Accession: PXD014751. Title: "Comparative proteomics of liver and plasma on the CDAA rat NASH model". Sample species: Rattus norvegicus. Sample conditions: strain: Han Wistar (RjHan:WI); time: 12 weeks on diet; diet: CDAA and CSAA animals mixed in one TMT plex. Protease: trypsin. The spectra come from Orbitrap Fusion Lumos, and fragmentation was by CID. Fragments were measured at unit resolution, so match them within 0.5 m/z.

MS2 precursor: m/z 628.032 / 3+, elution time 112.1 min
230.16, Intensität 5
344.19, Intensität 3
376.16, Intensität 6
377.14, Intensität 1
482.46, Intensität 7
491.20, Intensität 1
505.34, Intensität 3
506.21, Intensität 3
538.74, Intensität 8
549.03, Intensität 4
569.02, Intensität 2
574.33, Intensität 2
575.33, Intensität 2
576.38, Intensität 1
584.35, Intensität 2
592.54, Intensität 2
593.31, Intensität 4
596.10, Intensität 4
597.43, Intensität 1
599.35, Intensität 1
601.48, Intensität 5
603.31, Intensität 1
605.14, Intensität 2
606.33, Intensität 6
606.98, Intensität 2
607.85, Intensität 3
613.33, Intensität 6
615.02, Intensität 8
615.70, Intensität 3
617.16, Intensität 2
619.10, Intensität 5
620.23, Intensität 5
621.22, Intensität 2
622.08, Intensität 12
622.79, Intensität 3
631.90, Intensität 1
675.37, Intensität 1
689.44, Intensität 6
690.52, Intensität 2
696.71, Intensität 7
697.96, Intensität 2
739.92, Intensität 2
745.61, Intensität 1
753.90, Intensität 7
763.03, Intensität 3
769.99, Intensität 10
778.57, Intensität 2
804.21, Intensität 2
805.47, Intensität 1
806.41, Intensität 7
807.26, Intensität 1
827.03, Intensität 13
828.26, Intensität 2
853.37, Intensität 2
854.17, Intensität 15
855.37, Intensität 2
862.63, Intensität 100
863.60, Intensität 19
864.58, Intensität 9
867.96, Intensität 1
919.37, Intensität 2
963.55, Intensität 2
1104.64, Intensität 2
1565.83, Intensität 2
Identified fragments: 376.16 (y1), 505.34 (y2), 862.63 (y3), 482.46 (y4++), 538.74 (y5++), 696.71 (y8++), 769.99 (y9++), 344.19 (b1), 806.41 (b5), 919.37 (b6), 689.44 (b8++), 753.90 (b9++), 622.08 (precursor-H2O+++), 377.14 (y1 isotope), 807.26 (b5 isotope), 863.60 (y3 isotope)
Best candidate: [TMT6plex]-NFEGEITK[TMT6plex]EK[TMT6plex] (prob. 99%)
Formula: C76[13C]12H143N16[15N]3O25 | Theoretical neutral mass: 1881.0816 Da